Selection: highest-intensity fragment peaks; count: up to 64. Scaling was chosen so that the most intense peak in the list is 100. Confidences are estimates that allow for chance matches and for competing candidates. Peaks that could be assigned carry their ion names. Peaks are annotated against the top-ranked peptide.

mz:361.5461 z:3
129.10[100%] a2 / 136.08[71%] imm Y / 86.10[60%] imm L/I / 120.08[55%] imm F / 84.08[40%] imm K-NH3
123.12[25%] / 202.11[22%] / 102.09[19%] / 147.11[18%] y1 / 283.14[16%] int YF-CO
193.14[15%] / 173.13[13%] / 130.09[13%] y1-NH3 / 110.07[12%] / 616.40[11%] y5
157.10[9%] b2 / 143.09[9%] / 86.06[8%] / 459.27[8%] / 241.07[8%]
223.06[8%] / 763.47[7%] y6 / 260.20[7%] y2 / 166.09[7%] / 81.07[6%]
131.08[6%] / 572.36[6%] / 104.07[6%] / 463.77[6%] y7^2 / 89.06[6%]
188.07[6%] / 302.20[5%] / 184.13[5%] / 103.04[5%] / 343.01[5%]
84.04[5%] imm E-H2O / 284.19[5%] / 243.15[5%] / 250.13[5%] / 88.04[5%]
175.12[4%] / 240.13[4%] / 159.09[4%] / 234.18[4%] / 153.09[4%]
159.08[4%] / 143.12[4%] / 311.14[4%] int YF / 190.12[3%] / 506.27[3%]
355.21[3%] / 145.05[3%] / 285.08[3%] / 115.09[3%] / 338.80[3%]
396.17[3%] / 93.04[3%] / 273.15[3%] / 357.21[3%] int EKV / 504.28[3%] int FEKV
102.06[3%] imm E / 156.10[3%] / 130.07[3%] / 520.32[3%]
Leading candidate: GVYFEKVLK
ID confidence: 99%
Chemical formula: C53H83N11O13
Share of listed intensity explained: 59%
Protein match: CMP-sialic acid transporter (SLC35A1, P78382)
Protein positions: 192-200
Taxon: Homo sapiens
Measured neutral mass: 1081.616 Da

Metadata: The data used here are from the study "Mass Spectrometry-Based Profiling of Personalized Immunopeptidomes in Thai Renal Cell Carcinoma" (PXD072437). Species of origin: Homo sapiens. The sample: material: kidney tumour tissue; clinical group: renal cell carcinoma; extract: HLA class I immunopeptides (W6/32 immunoprecipitation); fraction: 3. Proteolytic digestion was not part of the sample preparation. Data were collected on Q Exactive HF.